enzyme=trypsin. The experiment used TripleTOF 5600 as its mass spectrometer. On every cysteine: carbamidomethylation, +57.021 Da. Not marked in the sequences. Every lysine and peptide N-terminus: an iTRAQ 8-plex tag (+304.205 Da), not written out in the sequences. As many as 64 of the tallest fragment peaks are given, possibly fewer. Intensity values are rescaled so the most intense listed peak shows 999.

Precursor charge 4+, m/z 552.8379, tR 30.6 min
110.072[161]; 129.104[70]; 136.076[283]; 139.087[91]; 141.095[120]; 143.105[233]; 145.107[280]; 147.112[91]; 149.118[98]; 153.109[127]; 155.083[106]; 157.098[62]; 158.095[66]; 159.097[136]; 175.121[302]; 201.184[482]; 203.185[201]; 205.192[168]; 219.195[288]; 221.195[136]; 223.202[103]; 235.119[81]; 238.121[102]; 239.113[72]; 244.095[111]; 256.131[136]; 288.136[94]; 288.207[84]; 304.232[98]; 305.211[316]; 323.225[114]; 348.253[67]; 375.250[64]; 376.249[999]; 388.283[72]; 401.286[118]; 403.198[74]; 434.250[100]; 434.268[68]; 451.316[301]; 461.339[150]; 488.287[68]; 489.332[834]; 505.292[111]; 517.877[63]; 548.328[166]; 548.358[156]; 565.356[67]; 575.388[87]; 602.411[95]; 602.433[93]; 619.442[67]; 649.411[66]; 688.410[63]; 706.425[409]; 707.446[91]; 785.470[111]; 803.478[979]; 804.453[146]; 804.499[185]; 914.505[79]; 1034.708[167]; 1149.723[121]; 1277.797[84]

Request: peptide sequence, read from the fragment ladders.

The precursor m/z of 552.8379 at charge 4+ translates to a neutral mass of 2207.322 Da.

y series, C-terminal end first, starting from the mass of water plus a proton (19.018):
y1 175.121: +156.103 = R
y2 288.207: +113.086 = L/I
y3 401.286: +113.079 = L/I
y4 548.358: +147.072 = F
y5 649.411: +101.053 = T
y6 706.425: +57.014 = G
y7 803.478: +97.053 = P
Taking the last y ion from MH+ leaves 1404.85 = an unassigned stretch

b series, read from the N-terminus, starting from a proton (1.007):
b1 376.249: +375.242 = A with the terminal +304.21
b2 489.332: +113.083 = L/I
b3 602.411: +113.079 = L/I
b4 1034.708: +432.297 = K(+304.21)
b5 1149.723: +115.015 = D
b6 1277.797: +128.074 = Q

Between the cleavages of b 1277.797 and y 803.478, by the precursor mass: 128.06 = Q

Record: peptide ALLKDQQPGTFLLR, matched; mass 2207.325 Da, calculated. Telling L from I takes more than these masses.

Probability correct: 0.99
Ions assigned: {"int PG": 155.083, "y1-NH3": 158.095, "y1": 175.121, "int DQ": 244.095, "int PGT": 256.131, "y2": 288.207, "intact tag": 305.211, "a1": 348.253, "b1": 376.249, "y3": 401.286, "int PGTF": 403.198, "a2": 461.339, "b2": 489.332, "p-H2O 4+": 548.328, "y4": 548.358, "b3": 602.411, "y5": 649.411, "y6-H2O": 688.410, "y6": 706.425, "y7-H2O": 785.470, "y7": 803.478, "int KDQQ": 804.453, "y8-NH3": 914.505, "b4": 1034.708, "b5": 1149.723, "b6": 1277.797}